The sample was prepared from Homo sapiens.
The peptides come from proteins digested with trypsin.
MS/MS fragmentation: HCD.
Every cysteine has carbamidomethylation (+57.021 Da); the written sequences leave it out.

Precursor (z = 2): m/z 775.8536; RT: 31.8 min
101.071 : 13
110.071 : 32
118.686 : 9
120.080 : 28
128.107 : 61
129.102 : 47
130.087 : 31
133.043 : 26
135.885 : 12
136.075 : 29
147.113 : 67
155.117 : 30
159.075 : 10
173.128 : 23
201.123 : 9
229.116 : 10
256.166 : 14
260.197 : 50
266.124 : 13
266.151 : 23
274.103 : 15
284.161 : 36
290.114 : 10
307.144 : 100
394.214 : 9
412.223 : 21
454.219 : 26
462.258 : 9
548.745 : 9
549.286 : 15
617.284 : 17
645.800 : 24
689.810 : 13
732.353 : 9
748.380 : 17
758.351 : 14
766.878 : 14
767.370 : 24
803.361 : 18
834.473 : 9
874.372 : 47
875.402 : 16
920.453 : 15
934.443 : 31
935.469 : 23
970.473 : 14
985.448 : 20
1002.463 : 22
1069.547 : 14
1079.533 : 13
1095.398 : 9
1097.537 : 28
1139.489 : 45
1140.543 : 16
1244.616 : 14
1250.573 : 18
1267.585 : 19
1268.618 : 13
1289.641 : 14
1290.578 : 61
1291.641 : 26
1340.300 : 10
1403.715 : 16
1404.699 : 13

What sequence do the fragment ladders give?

The precursor is at m/z 775.8536, its charge is 2+, and its neutral mass is 1549.693 Da.

y series, reading in from the C-terminus, initial value water plus a proton (19.018):
y1 147.113: +128.095 = K
y2 307.144: +160.031 = C(+57.02)
y3 454.219: +147.075 = F
y4 617.284: +163.065 = Y
y ion 874.372: +257.088 = a gap consistent with C(+57.02) + P, or E + Q
y ion 1139.489: +265.117 = a gap consistent with H + Q
Remainder from the last y ion to MH+: 411.21 = an unassigned stretch

Start at 1.007 (a proton) and follow the b series from the N-terminus:
b ion 284.161: +283.154 = an unassigned stretch
b ion 412.223: +128.062 = Q
b ion 549.286: +137.063 = H
b ion 748.380: +199.094 = a gap consistent with A + Q
b ion 934.443: +186.063 = a gap consistent with W, or A + D, or E + G

Joining the ladders at b 549.286 and y 874.372: 128.05 = Q
Joining the ladders at b 748.380 and y 874.372: 71.04 = A

That gives [283.154]QHQA[186.063]YFCK; these steps do not settle the rest.

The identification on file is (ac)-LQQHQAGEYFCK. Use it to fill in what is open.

(ac)-LQ weighs 283.153, for the gap of 283.154.
GE weighs 186.064, for the gap of 186.063.
Whole peptide: calculated 1549.698 Da, measured 1549.693.

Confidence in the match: near certain, 99%
Assigned peaks: 147.113 is y1 | 307.144 is y2 | 454.219 is y3 | 617.284 is y4 | 874.372 is y7 | 1139.489 is y9 | 1267.585 is y10 | 284.161 is b2 | 412.223 is b3 | 549.286 is b4 | 748.380 is b6 | 934.443 is b8 | 129.102 is y1-18 | 130.087 is y1-17 | 290.114 is y2-17 | 689.810 is y11-17^2 | 266.151 is b2-18 | 394.214 is b3-18 | 128.107 is a1 | 256.166 is a2 | 266.124 is int. QH | 101.071 is imm. Q | 110.071 is imm. H | 120.080 is imm. F | 133.043 is imm. C(cam) | 136.075 is imm. Y